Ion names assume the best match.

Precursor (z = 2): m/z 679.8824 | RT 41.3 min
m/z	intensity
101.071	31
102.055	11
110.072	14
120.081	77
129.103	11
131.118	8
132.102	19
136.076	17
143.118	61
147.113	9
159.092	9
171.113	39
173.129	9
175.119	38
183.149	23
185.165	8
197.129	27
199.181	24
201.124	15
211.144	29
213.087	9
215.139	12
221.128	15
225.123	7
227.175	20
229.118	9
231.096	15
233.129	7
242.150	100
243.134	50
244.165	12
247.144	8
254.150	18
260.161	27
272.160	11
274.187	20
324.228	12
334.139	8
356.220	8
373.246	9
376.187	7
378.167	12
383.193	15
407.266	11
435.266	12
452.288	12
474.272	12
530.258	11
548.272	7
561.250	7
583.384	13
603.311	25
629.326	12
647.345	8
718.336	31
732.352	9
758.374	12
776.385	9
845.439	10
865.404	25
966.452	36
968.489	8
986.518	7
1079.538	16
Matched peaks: 132.102 y1+; 260.161 y2+; 373.246 y3+; 583.384 y5+; 171.113 b2+; 272.160 b3+; 548.272 b5+; 647.345 b6+; 776.385 b7+; 986.518 b9+; 242.150 y2-H2O+; 243.134 y2-NH3+; 356.220 y3-NH3+; 254.150 b3-H2O+; 383.193 b4-H2O+; 530.258 b5-H2O+; 629.326 b6-H2O+; 758.374 b7-H2O+; 143.118 a2+; 244.165 a3+; 324.228 internal PII; 376.187 internal EFV; 378.167 internal TEF; 452.288 internal PIIQ; 101.071 immonium Q; 102.055 immonium E; 120.081 immonium F
Best match: GLTEFVEPIIQI (prob. 99%)
Formula: C64H103N13O19
Theoretical neutral mass: 1357.7493 Da
Precursor error: +0.7 ppm
Explained intensity: 52%
Organism: Homo sapiens
Termini: one end was not made by the enzyme
Order taken from the database: G1-L2, E4-F5, P8-I9

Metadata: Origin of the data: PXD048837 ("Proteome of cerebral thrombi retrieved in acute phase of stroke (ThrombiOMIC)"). In terms of species, the sample is from Homo sapiens. Conditions of this sample: material: cerebral thrombus; clinical group: acute ischemic stroke with large vessel occlusion; treatment: mechanical thrombectomy; extract: gel portion 130-40 kDa, in-gel tryptic digest. Protein digestion was performed with trypsin. Precursors were fragmented using HCD; instrument: Q Exactive.